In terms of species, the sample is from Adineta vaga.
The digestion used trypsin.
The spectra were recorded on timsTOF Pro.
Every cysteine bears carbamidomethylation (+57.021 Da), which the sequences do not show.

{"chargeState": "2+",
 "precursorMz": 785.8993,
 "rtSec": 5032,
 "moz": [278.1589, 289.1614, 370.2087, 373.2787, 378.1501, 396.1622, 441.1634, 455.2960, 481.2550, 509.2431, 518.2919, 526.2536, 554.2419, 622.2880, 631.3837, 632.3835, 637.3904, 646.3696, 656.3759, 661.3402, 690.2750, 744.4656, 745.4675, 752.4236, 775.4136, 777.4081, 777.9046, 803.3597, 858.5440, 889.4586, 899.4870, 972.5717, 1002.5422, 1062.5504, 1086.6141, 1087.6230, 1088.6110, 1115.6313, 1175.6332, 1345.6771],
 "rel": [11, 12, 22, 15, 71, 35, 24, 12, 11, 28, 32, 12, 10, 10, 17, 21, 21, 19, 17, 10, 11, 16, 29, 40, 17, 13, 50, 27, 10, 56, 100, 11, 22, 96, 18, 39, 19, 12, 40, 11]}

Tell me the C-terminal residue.
Lysine (K).

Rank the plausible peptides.
MTYLYFDTYILK (0.99)

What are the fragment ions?
- y3, 373.2787
- y5, 637.3904
- y6, 752.4236
- y7, 899.4870
- y8, 1062.5504
- y9, 1175.6332
- b3, 396.1622
- b4, 509.2431
- y10-NH3++, 661.3402
- b3-H2O, 378.1501